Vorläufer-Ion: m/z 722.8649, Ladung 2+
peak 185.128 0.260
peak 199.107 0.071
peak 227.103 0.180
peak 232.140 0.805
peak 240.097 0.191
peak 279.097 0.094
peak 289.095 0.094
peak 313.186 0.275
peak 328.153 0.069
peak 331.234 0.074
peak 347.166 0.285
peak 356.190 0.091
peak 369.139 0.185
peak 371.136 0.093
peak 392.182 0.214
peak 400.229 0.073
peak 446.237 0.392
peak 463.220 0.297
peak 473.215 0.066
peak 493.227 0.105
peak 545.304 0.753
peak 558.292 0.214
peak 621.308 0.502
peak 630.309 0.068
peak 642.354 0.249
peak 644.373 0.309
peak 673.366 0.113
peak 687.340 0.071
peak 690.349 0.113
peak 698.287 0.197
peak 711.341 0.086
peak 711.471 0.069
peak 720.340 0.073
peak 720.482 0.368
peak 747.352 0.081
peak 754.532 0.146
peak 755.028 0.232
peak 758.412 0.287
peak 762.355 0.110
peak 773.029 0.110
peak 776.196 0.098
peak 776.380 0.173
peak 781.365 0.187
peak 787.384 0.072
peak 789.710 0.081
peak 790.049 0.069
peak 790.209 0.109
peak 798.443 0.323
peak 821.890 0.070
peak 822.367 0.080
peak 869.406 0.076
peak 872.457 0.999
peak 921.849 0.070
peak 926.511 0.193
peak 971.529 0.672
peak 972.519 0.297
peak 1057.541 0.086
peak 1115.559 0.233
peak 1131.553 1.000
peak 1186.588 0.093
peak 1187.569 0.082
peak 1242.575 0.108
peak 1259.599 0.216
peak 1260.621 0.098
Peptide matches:
1) AIQC[Carbamidomethyl]VNNVVVDGR selected as M+1, 0.90
Modifications: carbamidomethylation on C4 | Calculated mass: 1442.7300 Da | Matched intensity: 52% | Protein: CCR4-NOT transcription complex subunit 4 (CNOT4, O95628) | Residues: 172-184 | Order not shown by the fragments: A1-I2, G12-R13
Explained peaks: 185.128 -> b2; 232.140 -> y2; 289.095 -> QC[Carbamidomethyl] internal; 313.186 -> b3; 347.166 -> y3; 446.237 -> y4; 473.215 -> b4; 545.304 -> y5; 621.308 -> y11-18(2+); 630.309 -> y11(2+); 644.373 -> y6; 758.412 -> y7; 872.457 -> y8; 971.529 -> y9; 1131.553 -> y10; 1242.575 -> y11-17; 1259.599 -> y11

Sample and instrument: Species of origin: Homo sapiens. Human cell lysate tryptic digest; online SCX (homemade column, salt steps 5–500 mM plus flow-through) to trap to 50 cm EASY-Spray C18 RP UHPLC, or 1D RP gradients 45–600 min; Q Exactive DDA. The sample: material: cell lysate tryptic digest; method: 1D RP UHPLC-MS/MS, 180 min gradient. Enzymatic digestion was performed using trypsin. Fragmentation was done with HCD.